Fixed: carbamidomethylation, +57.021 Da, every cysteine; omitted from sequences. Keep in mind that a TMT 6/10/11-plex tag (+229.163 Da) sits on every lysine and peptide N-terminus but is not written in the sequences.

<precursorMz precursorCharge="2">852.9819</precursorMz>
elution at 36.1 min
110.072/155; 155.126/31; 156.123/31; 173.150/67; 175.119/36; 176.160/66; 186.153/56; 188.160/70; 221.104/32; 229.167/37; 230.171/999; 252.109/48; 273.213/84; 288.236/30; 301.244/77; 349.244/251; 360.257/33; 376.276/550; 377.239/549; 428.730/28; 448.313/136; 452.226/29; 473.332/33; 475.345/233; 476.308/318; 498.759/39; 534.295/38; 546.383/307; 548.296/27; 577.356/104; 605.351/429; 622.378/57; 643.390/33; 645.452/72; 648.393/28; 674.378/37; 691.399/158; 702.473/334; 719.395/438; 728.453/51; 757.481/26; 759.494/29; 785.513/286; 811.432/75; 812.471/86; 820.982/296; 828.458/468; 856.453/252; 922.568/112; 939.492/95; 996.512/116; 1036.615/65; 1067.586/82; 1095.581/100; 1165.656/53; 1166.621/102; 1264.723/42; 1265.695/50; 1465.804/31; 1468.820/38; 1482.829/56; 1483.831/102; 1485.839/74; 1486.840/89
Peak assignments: 376.276 -> y1; 475.345 -> y2; 546.383 -> y3; 645.452 -> y4; 702.473 -> y5; 377.239 -> b1; 476.308 -> b2; 605.351 -> b3; 719.395 -> b4; 856.453 -> b5; 428.730 -> b5^2; 785.513 -> y6-CH4SO; 922.568 -> y7-CH4SO; 1036.615 -> y8-CH4SO; 1165.656 -> y9-CH4SO; 1264.723 -> y10-CH4SO; 939.492 -> b6-CH4SO; 996.512 -> b7-CH4SO; 1095.581 -> b8-CH4SO; 1166.621 -> b9-CH4SO; 1265.695 -> b10-CH4SO; 349.244 -> a1; 448.313 -> a2; 577.356 -> a3; 691.399 -> a4; 828.458 -> a5; 820.982 -> precursor-CH4SO^2; 252.109 -> int(NH); 110.072 -> immonium H; 230.171 -> cleaved tag
Interpretation: FVENHM(ox)GVAVK
Match probability: 0.99
Chemical formula: C71[13C]8H127N17[15N]2O20S
Calculated mass: 1703.9435 Da
Measured neutral mass: 1703.949 Da
Residues whose order the peaks leave open: none

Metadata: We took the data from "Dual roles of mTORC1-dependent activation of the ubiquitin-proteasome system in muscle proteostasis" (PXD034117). Organism: Mus musculus. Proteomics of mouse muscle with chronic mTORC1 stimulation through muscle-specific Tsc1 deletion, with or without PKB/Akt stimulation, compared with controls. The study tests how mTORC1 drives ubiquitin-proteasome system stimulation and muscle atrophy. Recorded for this sample: material: skeletal muscle. Digestion of the proteins employed trypsin. Measurements were performed with Q Exactive HF as the instrument.